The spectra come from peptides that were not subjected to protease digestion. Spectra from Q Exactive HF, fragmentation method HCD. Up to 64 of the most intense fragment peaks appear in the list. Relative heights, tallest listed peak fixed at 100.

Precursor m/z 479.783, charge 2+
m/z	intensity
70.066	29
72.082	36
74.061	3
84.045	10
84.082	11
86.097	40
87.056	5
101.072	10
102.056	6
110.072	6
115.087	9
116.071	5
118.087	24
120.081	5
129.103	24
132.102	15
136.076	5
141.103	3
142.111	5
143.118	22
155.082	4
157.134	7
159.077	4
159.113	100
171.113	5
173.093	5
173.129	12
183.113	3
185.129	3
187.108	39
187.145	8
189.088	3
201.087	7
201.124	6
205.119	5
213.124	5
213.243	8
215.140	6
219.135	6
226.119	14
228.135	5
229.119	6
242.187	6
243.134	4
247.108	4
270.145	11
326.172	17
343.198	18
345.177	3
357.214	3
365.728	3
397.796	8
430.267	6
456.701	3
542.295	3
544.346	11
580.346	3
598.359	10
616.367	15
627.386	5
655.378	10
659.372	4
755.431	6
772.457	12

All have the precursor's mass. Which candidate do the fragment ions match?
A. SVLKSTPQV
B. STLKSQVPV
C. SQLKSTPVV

Candidate A, SVLKSTPQV. Matching the b and y ions to the spectrum gives 7 for A, 4 for B and 1 for C.

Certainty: 0.99
Marked peaks: {"70.066": "Imm-P", "72.082": "Imm-V", "74.061": "Imm-T", "84.045": "Imm-Q-NH3", "84.082": "Imm-K-NH3", "86.097": "Imm-L/I", "101.072": "Imm-Q", "118.087": "y1", "159.113": "a2", "187.108": "b2", "189.088": "int. ST", "226.119": "int. PQ", "228.135": "y2-H2O", "229.119": "y2-NH3", "242.187": "int. LK", "326.172": "y3-NH3", "343.198": "y3", "357.214": "b7++", "430.267": "int. LKST", "598.359": "b6-H2O", "616.367": "b6", "659.372": "y6", "755.431": "y7-NH3", "772.457": "y7"}